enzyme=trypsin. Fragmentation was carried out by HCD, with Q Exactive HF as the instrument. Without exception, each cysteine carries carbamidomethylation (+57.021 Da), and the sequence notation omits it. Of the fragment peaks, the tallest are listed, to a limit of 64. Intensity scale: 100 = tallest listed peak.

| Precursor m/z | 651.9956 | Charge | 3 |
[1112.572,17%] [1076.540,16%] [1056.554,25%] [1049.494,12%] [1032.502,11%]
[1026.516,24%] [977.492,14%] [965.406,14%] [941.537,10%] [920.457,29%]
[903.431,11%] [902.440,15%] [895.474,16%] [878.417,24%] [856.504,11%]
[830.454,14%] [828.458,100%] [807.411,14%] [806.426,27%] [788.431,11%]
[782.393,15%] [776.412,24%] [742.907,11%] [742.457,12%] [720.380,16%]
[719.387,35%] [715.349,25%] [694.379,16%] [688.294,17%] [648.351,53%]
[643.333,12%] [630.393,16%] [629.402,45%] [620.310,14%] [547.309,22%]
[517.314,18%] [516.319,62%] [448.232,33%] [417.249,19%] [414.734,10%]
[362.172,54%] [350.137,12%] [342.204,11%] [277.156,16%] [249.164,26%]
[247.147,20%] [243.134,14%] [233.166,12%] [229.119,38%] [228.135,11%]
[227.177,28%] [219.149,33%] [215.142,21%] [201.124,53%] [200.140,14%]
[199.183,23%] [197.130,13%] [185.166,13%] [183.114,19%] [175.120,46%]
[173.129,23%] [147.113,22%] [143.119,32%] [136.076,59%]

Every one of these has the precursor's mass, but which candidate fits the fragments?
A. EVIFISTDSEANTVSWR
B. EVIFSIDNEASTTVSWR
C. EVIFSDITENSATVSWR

EVIFSDITENSATVSWR, listed as C. Per candidate, the matched b and y ions number 7 for A, 6 for B and 10 for C.

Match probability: 99%
Peak labels: 175.120 is y(1) | 201.124 is a(2) | 229.119 is b(2) | 342.204 is b(3) | 350.137 is int. FSD | 448.232 is y(3) | 547.309 is y(4) | 648.351 is y(5) | 719.387 is y(6) | 806.426 is y(7) | 902.440 is y(8)-H2O | 903.431 is y(8)-NH3 | 920.457 is y(8) | 977.492 is parent²⁺ | 1049.494 is y(9)